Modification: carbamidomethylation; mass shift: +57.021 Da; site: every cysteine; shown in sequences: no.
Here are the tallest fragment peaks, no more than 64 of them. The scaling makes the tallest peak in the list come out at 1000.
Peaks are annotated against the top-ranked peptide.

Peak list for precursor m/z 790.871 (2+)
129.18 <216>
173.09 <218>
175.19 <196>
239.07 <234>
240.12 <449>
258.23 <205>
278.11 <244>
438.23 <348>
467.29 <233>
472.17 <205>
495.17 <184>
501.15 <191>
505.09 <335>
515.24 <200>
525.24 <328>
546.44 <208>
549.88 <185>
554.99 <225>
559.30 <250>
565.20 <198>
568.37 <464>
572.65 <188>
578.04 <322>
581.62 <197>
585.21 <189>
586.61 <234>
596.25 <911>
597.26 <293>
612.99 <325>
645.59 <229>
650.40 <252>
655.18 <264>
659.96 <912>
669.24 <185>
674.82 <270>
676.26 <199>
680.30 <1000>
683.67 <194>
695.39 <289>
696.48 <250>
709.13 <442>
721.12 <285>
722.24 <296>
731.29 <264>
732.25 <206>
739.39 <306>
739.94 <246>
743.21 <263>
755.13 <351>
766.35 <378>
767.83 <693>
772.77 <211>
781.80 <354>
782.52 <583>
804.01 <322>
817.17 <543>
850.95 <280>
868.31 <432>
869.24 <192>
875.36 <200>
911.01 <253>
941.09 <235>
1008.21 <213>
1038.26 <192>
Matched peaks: 438.23: y3; 525.24: y4; 596.25: y5; 695.39: y6; 766.35: y7; 505.09: y9 2+; 239.07: b2-H2O; 240.12: b2-NH3; 669.24: b5-H2O; 868.31: b7-H2O; 781.80: parent-H2O 2+; 597.26: y5 iso1; 869.24: b7-H2O iso1
Ranked matches: {"QQEWDQAVASYQK": "confident"}
Formula: C69H101N19O24
Intensity explained: 24%
Protein match: Sulfotransferase (Tery_2859, Q110P1)
Measured neutral mass: 1579.727 Da

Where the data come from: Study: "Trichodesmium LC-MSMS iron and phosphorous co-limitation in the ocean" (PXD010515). This one is from Trichodesmium erythraeum IMS101. Experimental condition: strain: IMS101. Digestion of the proteins employed trypsin. For these measurements the instrument was Orbitrap Fusion. Expect fragment mass errors of up to 0.5 m/z.